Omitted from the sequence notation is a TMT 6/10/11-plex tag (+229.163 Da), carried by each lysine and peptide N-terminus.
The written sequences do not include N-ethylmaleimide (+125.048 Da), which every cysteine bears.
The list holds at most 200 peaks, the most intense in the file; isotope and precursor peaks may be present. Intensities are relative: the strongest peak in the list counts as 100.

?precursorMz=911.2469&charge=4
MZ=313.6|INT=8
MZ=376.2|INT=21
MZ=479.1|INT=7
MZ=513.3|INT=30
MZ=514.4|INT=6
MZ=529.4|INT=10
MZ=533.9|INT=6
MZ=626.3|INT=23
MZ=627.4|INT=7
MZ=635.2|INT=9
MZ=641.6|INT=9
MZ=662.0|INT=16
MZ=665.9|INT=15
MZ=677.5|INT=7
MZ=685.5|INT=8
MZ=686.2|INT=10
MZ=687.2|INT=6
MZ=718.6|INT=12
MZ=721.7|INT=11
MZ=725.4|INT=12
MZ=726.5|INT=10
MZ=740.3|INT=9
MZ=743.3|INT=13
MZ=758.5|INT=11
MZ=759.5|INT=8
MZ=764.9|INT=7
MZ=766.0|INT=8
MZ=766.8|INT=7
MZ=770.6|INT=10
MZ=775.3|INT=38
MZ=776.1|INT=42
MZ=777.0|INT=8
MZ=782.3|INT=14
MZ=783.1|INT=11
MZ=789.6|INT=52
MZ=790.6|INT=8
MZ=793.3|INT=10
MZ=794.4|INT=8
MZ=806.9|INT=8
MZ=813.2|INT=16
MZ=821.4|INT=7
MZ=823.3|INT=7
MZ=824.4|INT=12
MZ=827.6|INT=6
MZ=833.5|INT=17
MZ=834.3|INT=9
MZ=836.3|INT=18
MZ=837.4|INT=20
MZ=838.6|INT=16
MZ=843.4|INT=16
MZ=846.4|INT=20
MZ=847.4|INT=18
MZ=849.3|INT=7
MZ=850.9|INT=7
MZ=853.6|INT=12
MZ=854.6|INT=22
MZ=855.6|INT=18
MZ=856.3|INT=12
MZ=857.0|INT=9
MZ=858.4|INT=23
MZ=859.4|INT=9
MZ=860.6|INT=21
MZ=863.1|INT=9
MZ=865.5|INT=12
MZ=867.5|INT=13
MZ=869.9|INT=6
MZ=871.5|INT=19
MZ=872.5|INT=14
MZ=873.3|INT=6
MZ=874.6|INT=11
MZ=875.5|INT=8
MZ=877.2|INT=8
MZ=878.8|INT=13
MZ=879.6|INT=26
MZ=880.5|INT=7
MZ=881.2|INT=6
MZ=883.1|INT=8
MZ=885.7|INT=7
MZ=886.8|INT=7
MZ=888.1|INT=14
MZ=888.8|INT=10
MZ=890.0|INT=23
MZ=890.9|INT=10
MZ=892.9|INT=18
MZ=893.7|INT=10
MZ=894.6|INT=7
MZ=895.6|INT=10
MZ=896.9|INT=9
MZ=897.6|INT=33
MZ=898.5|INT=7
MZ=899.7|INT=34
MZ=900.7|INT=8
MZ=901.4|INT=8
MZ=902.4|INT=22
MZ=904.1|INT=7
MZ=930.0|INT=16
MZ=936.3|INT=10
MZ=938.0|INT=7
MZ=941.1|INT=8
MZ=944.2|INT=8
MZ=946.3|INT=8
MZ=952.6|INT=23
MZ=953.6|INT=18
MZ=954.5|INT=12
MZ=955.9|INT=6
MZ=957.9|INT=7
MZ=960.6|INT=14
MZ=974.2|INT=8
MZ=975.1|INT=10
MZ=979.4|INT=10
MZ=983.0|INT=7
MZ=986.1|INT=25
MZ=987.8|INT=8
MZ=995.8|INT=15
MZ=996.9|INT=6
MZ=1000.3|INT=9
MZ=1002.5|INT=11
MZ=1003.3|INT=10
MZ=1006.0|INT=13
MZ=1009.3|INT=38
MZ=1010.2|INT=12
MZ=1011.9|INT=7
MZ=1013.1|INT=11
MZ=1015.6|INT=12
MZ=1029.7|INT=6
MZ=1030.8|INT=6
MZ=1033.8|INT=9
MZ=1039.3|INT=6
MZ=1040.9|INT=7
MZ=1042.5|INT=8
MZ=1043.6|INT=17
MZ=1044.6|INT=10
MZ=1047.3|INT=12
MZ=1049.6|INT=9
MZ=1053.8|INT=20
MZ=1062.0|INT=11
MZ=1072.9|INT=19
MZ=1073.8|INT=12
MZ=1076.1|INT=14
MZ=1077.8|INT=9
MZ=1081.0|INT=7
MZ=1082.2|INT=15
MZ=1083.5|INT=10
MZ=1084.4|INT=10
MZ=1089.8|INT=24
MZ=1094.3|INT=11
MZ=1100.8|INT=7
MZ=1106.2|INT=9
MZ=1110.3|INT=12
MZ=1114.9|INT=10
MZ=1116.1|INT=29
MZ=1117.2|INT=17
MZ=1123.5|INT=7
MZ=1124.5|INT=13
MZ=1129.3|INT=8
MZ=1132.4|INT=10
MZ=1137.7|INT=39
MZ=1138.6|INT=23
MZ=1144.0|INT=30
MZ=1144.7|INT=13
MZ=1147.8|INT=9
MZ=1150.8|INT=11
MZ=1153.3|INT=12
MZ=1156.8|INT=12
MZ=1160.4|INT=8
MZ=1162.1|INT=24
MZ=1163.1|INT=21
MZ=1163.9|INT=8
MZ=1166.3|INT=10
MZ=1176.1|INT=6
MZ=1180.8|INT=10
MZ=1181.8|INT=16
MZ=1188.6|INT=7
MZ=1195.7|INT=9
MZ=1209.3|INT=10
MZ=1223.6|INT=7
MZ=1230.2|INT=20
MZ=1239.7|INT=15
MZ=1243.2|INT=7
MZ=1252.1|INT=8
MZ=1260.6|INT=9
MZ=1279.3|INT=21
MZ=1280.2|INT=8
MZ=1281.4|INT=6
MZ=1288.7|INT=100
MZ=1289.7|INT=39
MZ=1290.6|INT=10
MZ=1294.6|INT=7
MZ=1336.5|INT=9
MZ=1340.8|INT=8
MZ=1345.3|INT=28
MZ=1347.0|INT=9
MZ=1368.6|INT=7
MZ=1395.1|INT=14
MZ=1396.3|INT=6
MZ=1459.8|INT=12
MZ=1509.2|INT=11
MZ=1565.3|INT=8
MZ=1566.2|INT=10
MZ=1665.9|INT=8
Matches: no peptide assigned

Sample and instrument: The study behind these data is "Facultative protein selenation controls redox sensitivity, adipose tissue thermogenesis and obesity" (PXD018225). Material from Mus musculus was analysed. Protease used: trypsin. Acquisition details: instrument LTQ Orbitrap Velos, fragmentation CID. Expect fragment mass errors of up to 0.5 m/z.